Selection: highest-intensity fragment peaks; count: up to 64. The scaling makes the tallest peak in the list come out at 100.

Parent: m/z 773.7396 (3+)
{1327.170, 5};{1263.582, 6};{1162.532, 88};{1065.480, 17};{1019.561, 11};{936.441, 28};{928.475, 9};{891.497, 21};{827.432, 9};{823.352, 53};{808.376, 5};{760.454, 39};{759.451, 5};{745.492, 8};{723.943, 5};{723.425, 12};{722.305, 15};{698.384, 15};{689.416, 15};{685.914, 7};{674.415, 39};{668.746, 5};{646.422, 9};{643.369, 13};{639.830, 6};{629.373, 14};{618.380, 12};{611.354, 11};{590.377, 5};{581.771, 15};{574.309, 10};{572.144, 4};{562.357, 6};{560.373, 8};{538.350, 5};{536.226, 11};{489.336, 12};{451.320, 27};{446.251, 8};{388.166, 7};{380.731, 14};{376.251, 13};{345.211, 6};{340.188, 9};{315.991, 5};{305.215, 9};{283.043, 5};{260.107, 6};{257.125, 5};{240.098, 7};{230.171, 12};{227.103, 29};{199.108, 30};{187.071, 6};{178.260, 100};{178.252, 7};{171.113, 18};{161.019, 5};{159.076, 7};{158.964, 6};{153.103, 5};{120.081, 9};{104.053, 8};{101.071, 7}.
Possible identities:
#1 (tmtpro)-EIAAAMQQMLTESC(cam)K(tmtpro): 0.99
Mods: a TMTpro tag on the N-terminus, carbamidomethylation on C14 and a TMTpro tag on K15; Formula: C85[13C]14H169N21[15N]4O31S3; Monoisotopic mass: 2318.1930 Da; Precursor mass error: +1.7 ppm; Matched intensity: 21%; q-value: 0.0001; From protein: E3 ubiquitin-protein ligase LRSAM1 (Lrsam1, Q80ZI6); Location: 384-398; Protein's organism: Mus musculus; Observed mass: 2318.197 Da; Order not shown by the fragments: E1-A3, Q8-L10
Assigned peaks: 101.071 = immonium Q | 104.053 = immonium M | 305.215 = intact tag | 451.320 = y1 | 611.354 = y2 | 618.380 = b3 | 689.416 = b4 | 698.384 = y3 | 760.454 = b5 | 827.432 = y4 | 891.497 = b6 | 928.475 = y5 | 1019.561 = b7

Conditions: The sample originates from Mus musculus. Sample details: material: heart. The protease used was trypsin. The peptide ions were fragmented by HCD; the mass spectrometer was Orbitrap Fusion Lumos.